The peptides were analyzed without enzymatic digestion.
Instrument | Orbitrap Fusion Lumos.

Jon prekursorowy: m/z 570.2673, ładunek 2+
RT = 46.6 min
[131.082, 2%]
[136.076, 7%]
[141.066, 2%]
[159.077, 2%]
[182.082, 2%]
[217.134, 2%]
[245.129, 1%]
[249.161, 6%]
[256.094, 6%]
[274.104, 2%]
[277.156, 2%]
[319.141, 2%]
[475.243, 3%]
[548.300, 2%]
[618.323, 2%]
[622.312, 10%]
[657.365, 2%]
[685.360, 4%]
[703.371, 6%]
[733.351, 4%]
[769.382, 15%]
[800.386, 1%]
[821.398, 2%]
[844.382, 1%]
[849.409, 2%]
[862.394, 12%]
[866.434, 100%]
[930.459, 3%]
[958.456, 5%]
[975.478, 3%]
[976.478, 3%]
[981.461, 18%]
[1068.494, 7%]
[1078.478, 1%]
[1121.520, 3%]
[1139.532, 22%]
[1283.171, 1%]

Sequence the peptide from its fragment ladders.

The neutral mass of the precursor (m/z 570.2673, 2+) is 1138.520 Da.

y series, read from the C-terminus, starting from water plus a proton (19.018):
y1 182.082: +163.064 = Y
y2 319.141: +137.059 = H
y3 475.243: +156.102 = R
y4 622.312: +147.069 = F
y5 769.382: +147.070 = F
y6 866.434: +97.052 = P
y7 981.461: +115.027 = D
y8 1068.494: +87.033 = S
Gap from the last y ion to MH+: 71.03 = A

Reading from the N-terminal end, the b series starts at a proton (1.007):
b2 159.077: +158.070 = a mass that would fit A + S, or G + T
b3 274.104: +115.027 = D
b 821.398: +547.294 = residues left unassigned
b 958.456: +137.058 = H
MH+ less water exceeds the last b ion by 163.06, corresponding to Y

The matched sequence, ASDPFFRHY, has a theoretical mass of 1138.520 Da.

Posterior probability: 0.99
Annotated peaks: 866.434 is y6+ | 1139.532 is p+ | 981.461 is y7+ | 769.382 is y5+ | 622.312 is y4+ | 1068.494 is y8+ | 136.076 is imm. Y | 256.094 is b3-H2O+ | 958.456 is b8+ | 685.360 is internal PFFRH | 930.459 is a8+ | 475.243 is y3+ | 849.409 is y6-NH3+ | 821.398 is b7+ | 217.134 is internal PF-CO | 548.300 is internal PFFR | 319.141 is y2+ | 159.077 is b2+ | 182.082 is y1+ | 141.066 is b2-H2O+ | 131.082 is a2+ | 274.104 is b3+ | 245.129 is internal PF